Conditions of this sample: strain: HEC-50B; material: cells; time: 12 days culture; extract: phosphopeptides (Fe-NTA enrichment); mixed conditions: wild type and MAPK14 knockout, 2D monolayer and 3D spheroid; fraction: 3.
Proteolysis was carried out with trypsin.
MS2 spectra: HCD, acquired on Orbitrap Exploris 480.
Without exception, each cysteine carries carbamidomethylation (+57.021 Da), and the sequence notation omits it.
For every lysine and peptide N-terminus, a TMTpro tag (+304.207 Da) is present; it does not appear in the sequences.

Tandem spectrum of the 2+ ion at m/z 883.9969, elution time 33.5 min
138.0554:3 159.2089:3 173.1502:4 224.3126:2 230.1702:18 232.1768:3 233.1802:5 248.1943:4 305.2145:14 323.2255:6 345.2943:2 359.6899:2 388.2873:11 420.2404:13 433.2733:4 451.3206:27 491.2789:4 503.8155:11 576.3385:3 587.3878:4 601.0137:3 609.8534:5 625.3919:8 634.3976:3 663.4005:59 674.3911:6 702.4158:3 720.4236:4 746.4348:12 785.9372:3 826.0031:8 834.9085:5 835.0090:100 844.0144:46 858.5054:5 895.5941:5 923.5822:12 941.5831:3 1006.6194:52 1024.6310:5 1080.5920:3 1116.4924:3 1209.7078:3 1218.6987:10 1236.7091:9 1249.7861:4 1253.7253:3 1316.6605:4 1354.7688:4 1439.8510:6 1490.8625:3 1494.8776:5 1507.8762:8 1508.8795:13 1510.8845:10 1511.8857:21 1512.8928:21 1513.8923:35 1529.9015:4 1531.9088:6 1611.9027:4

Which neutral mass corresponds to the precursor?
Result 1765.979 Da; calc: (m/z − 1.00728) × 2.

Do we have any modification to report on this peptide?
Yes, specifically phosphorylation on T4.

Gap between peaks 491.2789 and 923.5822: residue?
Measured gap 432.3033 versus residue mass 432.3021: a match to lysine (K) with a TMTpro tag.

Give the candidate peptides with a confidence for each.
DAKT[Phospho]PDK, fairly confident, 95%

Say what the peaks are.
prec-H3PO4++ (835.0090), y_3+ (663.4005), b_4-H3PO4+ (1006.6194), y_1+ (451.3206), intact tag (305.2145), b_1+ (420.2404), b_3+ (923.5822), y_4-H3PO4+ (746.4348), b_4-H3PO4++ (503.8155), b_6-H3PO4+ (1218.6987), y_6-H3PO4++ (625.3919), b_6-H3PO4++ (609.8534), a_3+ (895.5941), b_2+ (491.2789), y_6-H3PO4+ (1249.7861)

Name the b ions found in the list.
b1, b2 and b3.